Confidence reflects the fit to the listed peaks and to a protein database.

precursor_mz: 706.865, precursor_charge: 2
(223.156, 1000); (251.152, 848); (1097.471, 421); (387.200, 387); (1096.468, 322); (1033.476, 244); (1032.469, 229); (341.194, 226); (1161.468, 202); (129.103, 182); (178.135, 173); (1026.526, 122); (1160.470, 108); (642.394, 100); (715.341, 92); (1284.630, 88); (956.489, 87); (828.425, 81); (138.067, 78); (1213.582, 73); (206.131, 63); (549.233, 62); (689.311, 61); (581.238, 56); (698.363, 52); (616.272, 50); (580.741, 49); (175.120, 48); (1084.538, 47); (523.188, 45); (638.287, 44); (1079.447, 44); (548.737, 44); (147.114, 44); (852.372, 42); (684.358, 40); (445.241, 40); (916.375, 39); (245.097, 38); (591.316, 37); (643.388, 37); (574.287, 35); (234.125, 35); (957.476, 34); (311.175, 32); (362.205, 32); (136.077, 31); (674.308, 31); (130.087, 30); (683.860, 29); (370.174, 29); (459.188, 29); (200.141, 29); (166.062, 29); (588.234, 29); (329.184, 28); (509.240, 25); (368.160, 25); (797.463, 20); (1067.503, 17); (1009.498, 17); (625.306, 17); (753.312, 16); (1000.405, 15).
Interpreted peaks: y1 at 175.120, b2 at 200.141, b3-H2O at 311.175, b3 at 329.184, y3-NH3 at 370.174, y3 at 387.200, y5 at 616.272, y6 at 715.341, b7 at 797.463, y7 at 828.425, y8 at 956.489, b9-NH3 at 1009.498, b9 at 1026.526, y9-NH3 at 1067.503, y9 at 1084.538, y10 at 1213.582, y11 at 1284.630
Sequence: KAEQQLVNDPS[Formyl]R 90%
Formula: C58H97N19O22
Observed mass: 1411.715 Da

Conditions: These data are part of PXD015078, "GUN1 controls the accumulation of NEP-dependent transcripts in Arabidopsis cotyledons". The sample originates from Arabidopsis thaliana. Recorded for this sample: strain: Col-0; genotype: wild type; material: seedlings (cotyledons); treatment: lincomycin; time: 6 days after sowing; extract: soluble protein fraction. Cleavage enzyme: trypsin. Note that the instrument was Q Exactive.